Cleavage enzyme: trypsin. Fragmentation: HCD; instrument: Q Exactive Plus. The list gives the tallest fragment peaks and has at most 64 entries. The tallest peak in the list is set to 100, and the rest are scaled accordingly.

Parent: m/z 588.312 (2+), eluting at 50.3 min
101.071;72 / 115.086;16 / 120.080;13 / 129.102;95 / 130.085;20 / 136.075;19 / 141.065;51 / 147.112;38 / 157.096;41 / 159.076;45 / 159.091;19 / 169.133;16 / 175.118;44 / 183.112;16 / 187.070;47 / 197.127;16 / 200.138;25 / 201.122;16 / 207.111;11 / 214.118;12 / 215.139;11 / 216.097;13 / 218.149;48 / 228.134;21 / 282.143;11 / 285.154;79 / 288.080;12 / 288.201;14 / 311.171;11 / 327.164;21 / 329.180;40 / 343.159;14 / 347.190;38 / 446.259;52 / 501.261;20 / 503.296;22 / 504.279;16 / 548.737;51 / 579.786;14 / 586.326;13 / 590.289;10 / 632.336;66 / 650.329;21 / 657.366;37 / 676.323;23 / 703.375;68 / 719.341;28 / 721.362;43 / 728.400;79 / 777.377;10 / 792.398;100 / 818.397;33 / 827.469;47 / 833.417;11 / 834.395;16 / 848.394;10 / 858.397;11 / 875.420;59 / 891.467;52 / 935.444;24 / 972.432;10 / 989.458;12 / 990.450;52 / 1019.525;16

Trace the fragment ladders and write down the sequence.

The 2+ precursor ion, m/z 588.312, has neutral mass 1174.609 Da.

y-ion ladder, read starting at the C-terminus, from H2O plus a proton (19.018):
y1 175.118: +156.100 = R
y2 288.201: +113.083 = L/I
y4 503.296: +215.095 = a gap, perhaps N + T, or Q + S
y5 650.329: +147.033 = M(+15.99)
y6 721.362: +71.033 = A
y7 792.398: +71.036 = A
y8 891.467: +99.069 = V
y9 1019.525: +128.058 = Q
Going from the last y ion to the whole peptide (MH+): 156.09 = a gap, perhaps R, or G + V

b ladder (N-terminus first), start = proton (1.007):
b(n) 157.096: +156.089 = a gap, perhaps R, or G + V
b(n) 285.154: +128.058 = Q

So far the sequence reads [156.089 Da]QVAAM[Oxidation][215.095 Da]LR, with masses in place of the unread parts. Any L could be I.

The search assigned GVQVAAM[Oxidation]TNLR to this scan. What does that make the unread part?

156.089 = GV (calculated 156.090)
215.095 = TN (calculated 215.091)
Peptide mass: 1174.613 Da (calculated).

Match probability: 0.99
Fragment assignments:
792.398 y(7)
129.102 a(2)
285.154 b(3)
728.400 y(7)-CH4SO
101.071 Imm-Q
891.467 y(8)
827.469 y(8)-CH4SO
175.118 y(1)
721.362 y(6)
157.096 b(2)
329.180 int TNL
657.366 y(6)-CH4SO
503.296 y(4)
650.329 y(5)
501.261 y(9)-H2O²⁺
1019.525 y(9)
288.201 y(2)
586.326 y(5)-CH4SO
311.171 int TNL-H2O